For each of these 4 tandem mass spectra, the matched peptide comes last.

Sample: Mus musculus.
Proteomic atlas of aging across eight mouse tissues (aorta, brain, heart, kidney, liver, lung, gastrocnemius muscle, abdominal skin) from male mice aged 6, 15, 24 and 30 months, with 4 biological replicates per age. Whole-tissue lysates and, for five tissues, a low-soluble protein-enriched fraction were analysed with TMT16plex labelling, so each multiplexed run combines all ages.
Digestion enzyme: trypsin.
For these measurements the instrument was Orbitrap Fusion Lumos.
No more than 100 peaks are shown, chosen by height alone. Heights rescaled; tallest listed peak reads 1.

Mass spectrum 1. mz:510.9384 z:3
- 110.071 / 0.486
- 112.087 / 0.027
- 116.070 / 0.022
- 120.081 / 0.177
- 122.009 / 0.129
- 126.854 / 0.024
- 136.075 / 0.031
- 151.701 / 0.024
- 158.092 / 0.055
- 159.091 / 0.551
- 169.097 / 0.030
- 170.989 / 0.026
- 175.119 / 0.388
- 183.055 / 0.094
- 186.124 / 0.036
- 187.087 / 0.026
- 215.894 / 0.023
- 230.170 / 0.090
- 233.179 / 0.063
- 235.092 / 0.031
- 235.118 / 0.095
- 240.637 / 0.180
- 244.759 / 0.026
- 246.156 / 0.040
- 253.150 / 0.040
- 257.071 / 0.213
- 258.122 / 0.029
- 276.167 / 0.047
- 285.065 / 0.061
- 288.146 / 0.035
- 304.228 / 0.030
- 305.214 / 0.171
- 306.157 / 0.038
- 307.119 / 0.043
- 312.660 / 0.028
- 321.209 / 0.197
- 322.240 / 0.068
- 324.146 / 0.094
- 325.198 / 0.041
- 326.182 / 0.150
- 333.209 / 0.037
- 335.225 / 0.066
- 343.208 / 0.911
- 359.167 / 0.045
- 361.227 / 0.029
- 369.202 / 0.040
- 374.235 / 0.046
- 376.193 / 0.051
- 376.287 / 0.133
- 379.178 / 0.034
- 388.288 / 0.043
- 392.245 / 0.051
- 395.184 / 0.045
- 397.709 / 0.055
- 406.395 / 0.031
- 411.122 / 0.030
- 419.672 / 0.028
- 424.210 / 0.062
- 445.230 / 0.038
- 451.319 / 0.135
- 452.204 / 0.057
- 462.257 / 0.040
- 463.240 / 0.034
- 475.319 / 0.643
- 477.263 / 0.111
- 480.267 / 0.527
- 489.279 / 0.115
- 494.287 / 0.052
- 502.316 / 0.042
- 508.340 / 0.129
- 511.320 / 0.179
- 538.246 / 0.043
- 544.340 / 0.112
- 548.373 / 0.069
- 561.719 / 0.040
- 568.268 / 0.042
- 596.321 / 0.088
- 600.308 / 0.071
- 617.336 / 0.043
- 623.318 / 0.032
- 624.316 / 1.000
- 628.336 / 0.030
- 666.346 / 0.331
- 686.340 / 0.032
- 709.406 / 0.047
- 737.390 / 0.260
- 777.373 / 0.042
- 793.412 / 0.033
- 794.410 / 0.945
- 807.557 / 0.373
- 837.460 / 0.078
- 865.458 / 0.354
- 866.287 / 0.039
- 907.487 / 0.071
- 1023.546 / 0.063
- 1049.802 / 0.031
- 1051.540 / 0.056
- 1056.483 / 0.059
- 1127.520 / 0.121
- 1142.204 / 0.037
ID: [+304.2071]-VAC[+45.9877]IGAWHPAR [highly likely]
Peak labels: 110.071 is imm H; 112.087 is imm R-NH3; 158.092 is y1-NH3; 159.091 is imm W; 169.097 is internal PA; 175.119 is y1; 235.118 is internal HP; 240.637 is y4++; 246.156 is y2; 258.122 is internal AW; 305.214 is whole tag; 306.157 is internal HPA; 324.146 is internal WH; 325.198 is y3-H2O; 326.182 is y3-NH3; 343.208 is y3; 376.287 is a1; 395.184 is internal AWH; 397.709 is y7++; 452.204 is internal GAWH; 462.257 is y4-H2O; 463.240 is y4-NH3; 475.319 is b2; 480.267 is y4; 596.321 is a3; 624.316 is b3; 666.346 is y5; 777.373 is y7-NH3; 837.460 is a6; 865.458 is b6; 907.487 is y8; 1023.546 is a7; 1051.540 is b7; 1056.483 is y9; 1127.520 is y10

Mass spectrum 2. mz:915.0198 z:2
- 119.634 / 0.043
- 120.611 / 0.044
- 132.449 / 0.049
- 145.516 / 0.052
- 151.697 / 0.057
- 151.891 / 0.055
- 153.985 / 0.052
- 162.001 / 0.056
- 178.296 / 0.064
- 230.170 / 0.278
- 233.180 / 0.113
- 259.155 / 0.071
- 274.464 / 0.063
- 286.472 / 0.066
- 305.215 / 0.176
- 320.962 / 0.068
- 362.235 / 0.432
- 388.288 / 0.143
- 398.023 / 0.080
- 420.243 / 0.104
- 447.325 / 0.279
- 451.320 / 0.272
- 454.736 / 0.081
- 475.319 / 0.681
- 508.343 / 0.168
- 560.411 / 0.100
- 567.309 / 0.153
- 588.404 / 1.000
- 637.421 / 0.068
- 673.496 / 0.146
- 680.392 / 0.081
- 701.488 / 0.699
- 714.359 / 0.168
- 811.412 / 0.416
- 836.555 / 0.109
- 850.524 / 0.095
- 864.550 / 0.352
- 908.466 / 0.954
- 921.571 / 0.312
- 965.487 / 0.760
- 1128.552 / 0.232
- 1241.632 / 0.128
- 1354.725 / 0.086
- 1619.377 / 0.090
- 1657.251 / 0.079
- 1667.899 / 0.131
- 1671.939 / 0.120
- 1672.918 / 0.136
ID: [+304.2071]-GILLYGPPGC[+45.9877]GK[+304.2071] [highly likely]
Peak labels: 305.215 is whole tag; 362.235 is b1; 447.325 is a2; 451.320 is y1; 454.736 is y6++; 475.319 is b2; 508.343 is y2; 560.411 is a3; 588.404 is b3; 673.496 is a4; 701.488 is b4; 714.359 is y4; 811.412 is y5; 836.555 is a5; 864.550 is b5; 908.466 is y6; 921.571 is b6; 965.487 is y7; 1128.552 is y8; 1241.632 is y9; 1354.725 is y10

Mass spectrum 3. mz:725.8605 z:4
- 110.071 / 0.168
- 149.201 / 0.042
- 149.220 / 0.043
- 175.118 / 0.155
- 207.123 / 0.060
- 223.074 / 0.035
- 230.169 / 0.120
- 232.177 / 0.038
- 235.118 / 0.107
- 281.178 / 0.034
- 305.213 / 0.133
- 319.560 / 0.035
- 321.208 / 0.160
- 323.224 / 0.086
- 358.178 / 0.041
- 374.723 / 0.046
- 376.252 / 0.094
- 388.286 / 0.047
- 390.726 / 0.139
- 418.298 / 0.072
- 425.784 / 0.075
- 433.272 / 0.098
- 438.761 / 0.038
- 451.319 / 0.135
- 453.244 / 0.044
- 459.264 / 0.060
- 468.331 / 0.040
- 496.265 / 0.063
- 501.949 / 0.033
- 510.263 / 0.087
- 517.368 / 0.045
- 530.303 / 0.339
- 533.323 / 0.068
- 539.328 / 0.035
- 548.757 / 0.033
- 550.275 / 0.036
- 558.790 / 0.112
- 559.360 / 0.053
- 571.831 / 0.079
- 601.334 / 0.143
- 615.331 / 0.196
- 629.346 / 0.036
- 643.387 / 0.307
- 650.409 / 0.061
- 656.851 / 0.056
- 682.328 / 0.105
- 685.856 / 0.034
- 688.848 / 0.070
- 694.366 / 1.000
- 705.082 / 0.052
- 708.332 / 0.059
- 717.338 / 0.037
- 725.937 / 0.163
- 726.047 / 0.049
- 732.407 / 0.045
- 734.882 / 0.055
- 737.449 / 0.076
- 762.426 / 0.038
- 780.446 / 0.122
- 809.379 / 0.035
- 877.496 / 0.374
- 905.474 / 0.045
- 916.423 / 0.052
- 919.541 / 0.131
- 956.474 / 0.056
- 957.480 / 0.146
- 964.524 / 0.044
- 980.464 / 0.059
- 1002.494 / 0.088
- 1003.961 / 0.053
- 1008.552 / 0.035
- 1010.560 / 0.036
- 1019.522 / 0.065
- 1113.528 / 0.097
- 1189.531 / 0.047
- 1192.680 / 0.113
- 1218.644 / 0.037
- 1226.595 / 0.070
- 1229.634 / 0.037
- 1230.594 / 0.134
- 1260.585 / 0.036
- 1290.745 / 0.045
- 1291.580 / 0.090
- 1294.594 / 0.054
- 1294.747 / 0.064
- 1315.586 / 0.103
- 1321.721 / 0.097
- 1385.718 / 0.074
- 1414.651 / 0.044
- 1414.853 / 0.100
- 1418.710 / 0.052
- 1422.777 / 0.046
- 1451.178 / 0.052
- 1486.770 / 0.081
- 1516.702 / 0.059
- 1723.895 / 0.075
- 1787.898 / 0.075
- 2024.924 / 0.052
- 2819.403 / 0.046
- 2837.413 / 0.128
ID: [+304.2071]-QM[+15.9949]EK[+304.2071]DETVSDC[+45.9877]SPHIANIGR [highly likely]
Peak labels: 110.071 is imm H; 175.118 is y1; 305.213 is whole tag; 390.726 is y7++; 433.272 is b1; 459.264 is y4; 530.303 is y5; 548.757 is y10-NH3++; 643.387 is y6; 734.882 is b7-H2O++; 780.446 is y7; 877.496 is y8; 964.524 is y9; 1113.528 is y10; 1192.680 is b5-CH4SO; 1315.586 is y12; 1321.721 is b6-CH4SO; 1385.718 is b6; 1414.651 is y13; 1422.777 is b7-CH4SO; 1486.770 is b7; 1723.895 is b10-CH4SO; 1787.898 is b10

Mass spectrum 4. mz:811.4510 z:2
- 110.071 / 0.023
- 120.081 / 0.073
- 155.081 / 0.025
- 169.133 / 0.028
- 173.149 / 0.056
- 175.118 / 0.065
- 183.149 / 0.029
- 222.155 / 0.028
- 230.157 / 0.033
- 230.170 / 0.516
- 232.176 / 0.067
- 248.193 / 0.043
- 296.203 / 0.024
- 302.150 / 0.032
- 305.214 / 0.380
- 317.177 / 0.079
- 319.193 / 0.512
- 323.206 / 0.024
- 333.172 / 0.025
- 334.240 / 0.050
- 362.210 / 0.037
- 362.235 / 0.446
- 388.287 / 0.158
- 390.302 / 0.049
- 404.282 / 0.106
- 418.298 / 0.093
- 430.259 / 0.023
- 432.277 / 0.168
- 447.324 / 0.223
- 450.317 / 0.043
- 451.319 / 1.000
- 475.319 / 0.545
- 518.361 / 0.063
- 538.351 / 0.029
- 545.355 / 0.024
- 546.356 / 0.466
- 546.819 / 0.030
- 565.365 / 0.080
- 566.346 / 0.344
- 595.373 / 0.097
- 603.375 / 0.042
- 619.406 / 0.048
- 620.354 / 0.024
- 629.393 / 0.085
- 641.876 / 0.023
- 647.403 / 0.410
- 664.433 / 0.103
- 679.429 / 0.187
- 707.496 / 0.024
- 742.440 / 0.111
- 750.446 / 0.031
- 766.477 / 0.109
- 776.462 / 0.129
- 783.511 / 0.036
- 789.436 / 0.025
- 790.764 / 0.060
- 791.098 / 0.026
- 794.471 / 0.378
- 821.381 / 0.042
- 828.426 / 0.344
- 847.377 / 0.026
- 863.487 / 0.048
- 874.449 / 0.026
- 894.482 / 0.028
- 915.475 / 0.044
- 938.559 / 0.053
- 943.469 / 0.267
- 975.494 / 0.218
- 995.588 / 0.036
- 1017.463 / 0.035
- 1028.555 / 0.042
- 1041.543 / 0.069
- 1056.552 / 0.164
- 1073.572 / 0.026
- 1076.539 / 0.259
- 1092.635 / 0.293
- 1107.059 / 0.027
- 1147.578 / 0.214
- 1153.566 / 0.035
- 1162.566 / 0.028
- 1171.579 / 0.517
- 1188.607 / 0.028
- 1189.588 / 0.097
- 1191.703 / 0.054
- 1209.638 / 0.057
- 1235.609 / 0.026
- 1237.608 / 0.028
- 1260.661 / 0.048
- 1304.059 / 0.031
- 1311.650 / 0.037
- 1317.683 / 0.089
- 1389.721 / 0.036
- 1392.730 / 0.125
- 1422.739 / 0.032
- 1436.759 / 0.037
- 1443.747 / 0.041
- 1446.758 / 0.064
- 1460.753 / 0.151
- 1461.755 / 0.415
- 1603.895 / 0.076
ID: [+304.2071]-GLATFC[+45.9877]LDK[+304.2071] [highly likely]
Peak labels: 120.081 is imm F; 305.214 is whole tag; 334.240 is a1; 362.235 is b1; 447.324 is a2; 451.319 is y1; 475.319 is b2; 518.361 is a3; 546.356 is b3; 566.346 is y2; 619.406 is a4; 629.393 is b4-H2O; 647.403 is b4; 679.429 is y3; 766.477 is a5; 776.462 is b5-H2O; 794.471 is b5; 828.426 is y4; 915.475 is a6; 943.469 is b6; 975.494 is y5; 1028.555 is a7; 1056.552 is b7; 1076.539 is y6; 1147.578 is y7; 1153.566 is b8-H2O; 1171.579 is b8; 1260.661 is y8